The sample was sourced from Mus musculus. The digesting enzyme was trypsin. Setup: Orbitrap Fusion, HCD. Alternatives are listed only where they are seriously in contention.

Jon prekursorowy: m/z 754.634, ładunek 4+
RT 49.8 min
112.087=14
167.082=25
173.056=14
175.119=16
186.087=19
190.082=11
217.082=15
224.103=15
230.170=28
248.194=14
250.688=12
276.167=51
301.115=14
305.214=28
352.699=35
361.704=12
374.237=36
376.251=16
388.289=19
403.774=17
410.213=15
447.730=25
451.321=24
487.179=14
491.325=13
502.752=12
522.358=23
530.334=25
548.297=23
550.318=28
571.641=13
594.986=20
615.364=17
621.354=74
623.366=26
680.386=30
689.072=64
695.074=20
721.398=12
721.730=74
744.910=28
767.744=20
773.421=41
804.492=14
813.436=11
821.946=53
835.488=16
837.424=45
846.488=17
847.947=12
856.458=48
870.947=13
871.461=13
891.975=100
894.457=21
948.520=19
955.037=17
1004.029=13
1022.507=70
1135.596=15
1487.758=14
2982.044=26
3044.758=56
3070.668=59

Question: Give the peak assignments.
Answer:
451.321: y1 +K(tmtpro)
522.358: y2 +A
804.492: y5 +PGQ
530.334: y7²⁺ +VR
623.366: y9²⁺ +GE
680.386: y10²⁺ +N
744.910: y11²⁺ +E
773.421: y12²⁺ +G
821.946: y13²⁺ +P
548.297: y13³⁺
376.251: b1 +(tmtpro)-A
550.318: b3 +SS
621.354: b4 +A
837.424: b6 +TD
894.457: b7 +G
1022.507: b8 +Q
1135.596: b9 +L
813.436: y13-NH3²⁺
856.458: y14-H3PO4²⁺
891.975: y15-H3PO4²⁺
948.520: y16-H3PO4²⁺
173.056: DG internal
186.087: GQ internal
217.082: TD internal
301.115: DGQ internal
112.087: Imm-R-NH3
305.214: tag ion

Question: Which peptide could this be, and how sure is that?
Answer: (tmtpro)-ASSATDGQLAS(ph)PGENGEVRPGQAK(tmtpro)
Estimated confidence: almost certain
Competing matches: none in contention

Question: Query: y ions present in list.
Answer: y1, y2, y5, y7, y9, y10, y11, y12 and y13.

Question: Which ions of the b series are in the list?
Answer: b1, b3, b4, b6, b7, b8 and b9.

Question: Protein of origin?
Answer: Protein kinase C epsilon type (Prkce, P16054), residues 378 to 401.

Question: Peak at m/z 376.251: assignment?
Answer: The signal at m/z 376.251 corresponds to b1, namely the first residue (A), charge 1+.